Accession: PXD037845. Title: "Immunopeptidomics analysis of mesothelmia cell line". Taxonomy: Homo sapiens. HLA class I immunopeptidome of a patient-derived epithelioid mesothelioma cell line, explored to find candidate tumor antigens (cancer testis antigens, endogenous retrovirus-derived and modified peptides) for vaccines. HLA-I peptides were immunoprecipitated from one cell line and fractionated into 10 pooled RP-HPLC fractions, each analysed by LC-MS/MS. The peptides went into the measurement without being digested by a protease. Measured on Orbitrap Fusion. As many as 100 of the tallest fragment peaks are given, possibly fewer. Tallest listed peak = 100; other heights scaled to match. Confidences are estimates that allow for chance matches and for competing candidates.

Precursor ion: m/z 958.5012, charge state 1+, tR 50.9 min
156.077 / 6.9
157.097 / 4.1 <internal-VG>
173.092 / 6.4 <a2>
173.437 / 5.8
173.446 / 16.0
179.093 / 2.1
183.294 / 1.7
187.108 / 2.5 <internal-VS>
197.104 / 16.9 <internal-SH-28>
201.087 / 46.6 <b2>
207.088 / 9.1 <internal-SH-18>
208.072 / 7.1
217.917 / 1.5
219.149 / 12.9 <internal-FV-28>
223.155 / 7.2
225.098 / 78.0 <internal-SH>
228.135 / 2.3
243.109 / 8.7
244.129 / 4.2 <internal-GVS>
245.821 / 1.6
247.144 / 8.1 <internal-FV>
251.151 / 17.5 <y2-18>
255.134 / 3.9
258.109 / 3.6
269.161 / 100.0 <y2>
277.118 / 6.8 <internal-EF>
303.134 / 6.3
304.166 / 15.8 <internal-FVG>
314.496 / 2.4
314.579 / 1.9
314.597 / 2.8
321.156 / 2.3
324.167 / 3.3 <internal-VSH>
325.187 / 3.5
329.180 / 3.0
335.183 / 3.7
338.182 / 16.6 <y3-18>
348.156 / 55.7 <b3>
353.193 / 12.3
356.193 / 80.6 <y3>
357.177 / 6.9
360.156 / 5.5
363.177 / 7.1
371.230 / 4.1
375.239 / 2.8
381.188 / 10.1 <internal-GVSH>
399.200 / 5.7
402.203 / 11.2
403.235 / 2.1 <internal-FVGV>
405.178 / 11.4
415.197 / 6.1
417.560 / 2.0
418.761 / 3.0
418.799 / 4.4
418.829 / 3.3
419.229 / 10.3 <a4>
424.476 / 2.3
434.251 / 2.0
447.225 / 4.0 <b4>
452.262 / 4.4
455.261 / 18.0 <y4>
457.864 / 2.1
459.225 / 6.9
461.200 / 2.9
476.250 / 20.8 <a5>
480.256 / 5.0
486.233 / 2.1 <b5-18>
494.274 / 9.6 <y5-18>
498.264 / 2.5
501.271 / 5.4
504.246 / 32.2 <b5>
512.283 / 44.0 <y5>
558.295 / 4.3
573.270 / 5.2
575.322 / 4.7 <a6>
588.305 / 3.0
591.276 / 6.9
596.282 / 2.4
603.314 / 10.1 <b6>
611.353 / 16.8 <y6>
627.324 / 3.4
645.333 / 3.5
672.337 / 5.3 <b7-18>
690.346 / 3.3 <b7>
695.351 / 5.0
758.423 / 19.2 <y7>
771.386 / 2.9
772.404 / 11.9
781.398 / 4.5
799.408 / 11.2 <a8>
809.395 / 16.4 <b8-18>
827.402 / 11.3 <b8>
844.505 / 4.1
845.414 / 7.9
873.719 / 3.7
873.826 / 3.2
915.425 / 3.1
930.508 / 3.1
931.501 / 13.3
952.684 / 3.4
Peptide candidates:
1) AEFVGVSHL (confident)
Modified residues: none | Elemental formula: C44H67N11O13 | Calculated monoisotopic mass: 957.4920 Da | Taxon: Homo sapiens | Measured neutral mass: 957.494 Da | Stretches of unproven order: A1-E2